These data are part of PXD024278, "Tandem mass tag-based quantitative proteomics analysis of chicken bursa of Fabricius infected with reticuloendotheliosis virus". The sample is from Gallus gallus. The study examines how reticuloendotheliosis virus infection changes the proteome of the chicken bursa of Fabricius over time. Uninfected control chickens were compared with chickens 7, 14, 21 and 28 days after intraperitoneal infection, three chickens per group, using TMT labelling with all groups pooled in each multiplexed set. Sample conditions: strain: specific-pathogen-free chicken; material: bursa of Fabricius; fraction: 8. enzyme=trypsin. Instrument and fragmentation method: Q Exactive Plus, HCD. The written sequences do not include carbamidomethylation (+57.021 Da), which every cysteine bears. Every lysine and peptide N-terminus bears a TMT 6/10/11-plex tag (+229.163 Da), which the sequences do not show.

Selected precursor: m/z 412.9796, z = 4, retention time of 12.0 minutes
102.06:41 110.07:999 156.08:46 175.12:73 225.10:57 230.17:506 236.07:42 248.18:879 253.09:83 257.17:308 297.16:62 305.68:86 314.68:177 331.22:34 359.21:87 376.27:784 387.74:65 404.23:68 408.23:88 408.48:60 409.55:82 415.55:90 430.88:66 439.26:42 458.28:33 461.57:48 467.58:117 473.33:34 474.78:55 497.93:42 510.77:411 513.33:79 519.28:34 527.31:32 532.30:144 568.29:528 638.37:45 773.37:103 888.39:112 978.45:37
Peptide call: SSIEEHVVHVQR (90%)
Chemical formula: C68[13C]4H118N21[15N]O22
Calculated mass: 1647.8896 Da
Mass error: -0.2 ppm
Explained intensity: 27%
Backbone bonds with an ion: 3 of 11
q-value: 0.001
From protein: DEP domain-containing protein 1B (DEPDC1B, Q5ZLD2)
Residues: 401-412
Order taken from the database: S1-S2, I3-V7, V8-Q11
Annotated peaks: 102.06 -> imm. E; 110.07 -> imm. H; 175.12 -> y(1); 230.17 -> intact tag; 404.23 -> b(2); 408.48 -> p-H2O++++; 638.37 -> y(5)